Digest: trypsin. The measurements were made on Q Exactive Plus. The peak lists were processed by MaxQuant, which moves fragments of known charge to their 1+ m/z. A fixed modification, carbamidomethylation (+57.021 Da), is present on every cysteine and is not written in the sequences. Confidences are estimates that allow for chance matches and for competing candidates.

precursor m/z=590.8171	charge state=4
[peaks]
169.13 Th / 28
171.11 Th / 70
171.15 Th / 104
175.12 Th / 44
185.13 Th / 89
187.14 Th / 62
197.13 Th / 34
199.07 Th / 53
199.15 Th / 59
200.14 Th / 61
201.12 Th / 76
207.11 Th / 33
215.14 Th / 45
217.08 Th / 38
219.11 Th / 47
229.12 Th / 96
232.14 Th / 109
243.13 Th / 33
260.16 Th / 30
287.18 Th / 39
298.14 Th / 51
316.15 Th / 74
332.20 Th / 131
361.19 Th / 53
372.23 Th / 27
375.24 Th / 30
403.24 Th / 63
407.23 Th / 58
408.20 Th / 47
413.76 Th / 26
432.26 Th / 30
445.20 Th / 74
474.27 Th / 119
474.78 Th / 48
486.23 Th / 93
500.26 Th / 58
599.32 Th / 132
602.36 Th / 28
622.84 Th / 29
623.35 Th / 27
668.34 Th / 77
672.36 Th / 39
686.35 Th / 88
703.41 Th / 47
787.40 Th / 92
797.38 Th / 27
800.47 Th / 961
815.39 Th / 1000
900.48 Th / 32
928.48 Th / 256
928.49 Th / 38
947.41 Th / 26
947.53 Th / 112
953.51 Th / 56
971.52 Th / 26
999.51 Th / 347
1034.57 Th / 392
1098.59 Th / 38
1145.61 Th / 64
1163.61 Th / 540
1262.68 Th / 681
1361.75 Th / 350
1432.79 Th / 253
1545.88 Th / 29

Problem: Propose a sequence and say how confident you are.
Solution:
1) VRDDLSELAVVESFPTKIEGR - firm

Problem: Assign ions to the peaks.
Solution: internal-AV at 171.11; internal-VV-28 at 171.15; y1 at 175.12; internal-LA at 185.13; internal-SE-18 at 199.07; internal-VV at 199.15; internal-LS at 201.12; internal-EL-28 at 215.14; internal-SE at 217.08; internal-DL at 229.12; y2 at 232.14; internal-EL at 243.13; internal-DLS-18 at 298.14; internal-DLS at 316.15; y3 at 361.19; b7^2 at 408.20; y4 at 474.27; b4 at 486.23; b9^2 at 500.26; b5 at 599.32; y5 at 602.36; y11-18^2 at 622.84; b6-18 at 668.34; b6 at 686.35; y6 at 703.41; a7 at 787.40; b7-18 at 797.38; y7 at 800.47; b7 at 815.39; a8 at 900.48; b8 at 928.48; y8 at 947.53; a9 at 971.52; b9 at 999.51; y9 at 1034.57; b10 at 1098.59; y10-18 at 1145.61; y10 at 1163.61; y11 at 1262.68; y12 at 1361.75; y13 at 1432.79; y14 at 1545.88

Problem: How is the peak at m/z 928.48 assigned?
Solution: The peak at m/z 928.48 belongs to b8, i.e. the first 8 residues (VRDDLSEL), charge 1+.

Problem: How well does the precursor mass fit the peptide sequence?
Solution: Compared with the calculated m/z (590.8169), the error amounts to +0.4 ppm.